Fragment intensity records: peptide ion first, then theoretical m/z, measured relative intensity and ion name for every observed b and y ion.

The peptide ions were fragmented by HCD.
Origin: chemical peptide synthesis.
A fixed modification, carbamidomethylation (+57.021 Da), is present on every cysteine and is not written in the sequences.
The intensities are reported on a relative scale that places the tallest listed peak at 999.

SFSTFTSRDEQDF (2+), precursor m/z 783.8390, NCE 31
235.11 569 b2
322.14 130 b3
405.17 230 y6(2+)
423.19 20 b4
570.26 20 b5
572.75 20 y9(2+)
809.34 220 y6
896.37 629 y7
997.42 999 y8
1144.49 519 y9
1245.54 210 y10
1332.57 330 y11

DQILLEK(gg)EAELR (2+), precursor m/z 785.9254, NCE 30
175.12 120 y1
244.09 999 b2
288.20 150 y2
357.18 709 b3
417.25 100 y3
470.26 290 b4
488.28 140 y4
551.30 90 y8(2+)
583.34 70 b5
607.84 130 y9(2+)
617.33 170 y5
664.38 80 y10(2+)
712.39 30 b6
859.46 370 y6
988.51 679 y7
1083.57 30 b8
1101.59 869 y8
1214.67 619 y9
1327.76 150 y10

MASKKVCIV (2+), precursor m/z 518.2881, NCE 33
118.09 180 y1
203.08 939 b2
231.17 240 y2
290.12 170 b3
391.20 90 y3
403.21 140 b7(2+)
417.25 390 y7(2+)
452.77 490 y8(2+)
459.75 180 b8(2+)
546.31 70 b5
618.36 310 y5
645.38 150 b6
746.46 190 y6
805.41 390 b7
833.49 999 y7
904.53 410 y8
918.49 110 b8

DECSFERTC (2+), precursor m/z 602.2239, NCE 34
179.05 669 y1
245.08 909 b2
280.10 280 y2
356.66 30 y5(2+)
400.17 10 y6(2+)
405.11 230 b3
436.20 519 y3
462.68 20 b7(2+)
480.19 150 y7(2+)
492.14 20 b4
565.24 619 y4
712.31 659 y5
799.34 999 y6
924.35 50 b7
959.37 549 y7
1025.40 20 b8

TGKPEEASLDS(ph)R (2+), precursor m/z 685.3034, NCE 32
175.12 130 y1
287.17 519 b3
342.12 130 y2
384.22 100 b4
513.27 70 b5
542.22 130 y9(2+)
606.27 80 y10(2+)
642.31 140 b6
657.26 90 y5
713.35 70 b7
728.30 100 y6
857.34 60 y7
913.46 40 b9
1028.49 80 b10
1083.44 999 y9

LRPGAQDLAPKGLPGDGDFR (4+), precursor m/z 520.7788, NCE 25
175.12 30 y1
247.62 20 y4(2+)
248.16 30 b5(2+)
270.19 300 b2
305.14 50 y5(2+)
312.18 240 b6(2+)
322.19 539 y2
369.70 250 b7(2+)
382.17 829 y7(2+)
386.87 60 y11(3+)
424.27 30 b4
426.24 450 b8(2+)
437.21 60 y3
461.76 390 b9(2+)
467.22 20 y9(2+)
494.24 280 y4
495.30 210 b5
510.29 20 b10(2+)
529.27 20 y15(3+)
531.27 70 y10(2+)
574.33 10 b11(2+)
579.80 999 y11(2+)
602.84 180 b12(2+)
604.31 110 y18(3+)
609.26 220 y5
615.32 649 y12(2+)
623.36 100 b6
656.34 20 y19(3+)
659.39 769 b13(2+)
666.28 390 y6
671.86 240 y13(2+)
729.37 440 y14(2+)
736.42 80 b15(2+)
738.39 539 b7
763.34 350 y7
793.40 10 y15(2+)
793.94 40 b16(2+)
851.47 130 b8
876.42 10 y8
922.51 210 b9
933.44 100 y9

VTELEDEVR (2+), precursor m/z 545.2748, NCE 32
175.12 160 y1
201.12 420 b2
274.19 270 y2
330.17 100 b3
380.70 30 y6(2+)
403.23 220 y3
443.25 20 b4
495.74 30 y8(2+)
518.26 380 y4
647.30 699 y5
760.38 849 y6
889.43 999 y7
990.47 440 y8

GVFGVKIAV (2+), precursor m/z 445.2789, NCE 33
118.09 629 y1
157.10 799 b2
189.12 430 y2
304.17 320 b3
361.19 230 b4
367.23 180 y7(2+)
430.30 709 y4
460.26 160 b5
529.37 330 y5
586.39 999 y6
701.43 280 b7
733.46 609 y7
772.47 150 b8